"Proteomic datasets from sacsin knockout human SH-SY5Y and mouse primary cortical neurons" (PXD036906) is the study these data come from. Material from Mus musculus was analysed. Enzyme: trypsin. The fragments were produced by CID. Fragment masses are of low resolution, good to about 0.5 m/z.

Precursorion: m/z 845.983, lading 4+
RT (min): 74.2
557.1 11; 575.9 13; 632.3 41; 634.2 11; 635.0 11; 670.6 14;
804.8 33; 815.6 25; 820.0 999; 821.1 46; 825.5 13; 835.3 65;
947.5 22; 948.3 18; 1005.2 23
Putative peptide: (tmt)-GVLIAVLDTGVDPGAPGM(cam)QVTTDGK(tmt)PK(tmt) (unlikely); or (tmt)-GVLIAVLDTGVDPGAPGMQVTTD(cam)GK(tmt)PK(tmt) (unlikely)
Positional isomers that this scan does not fully resolve.
Precursor neutral mass: 3379.903 Da
Labelled peaks for the leading candidate: 804.8 = b15^2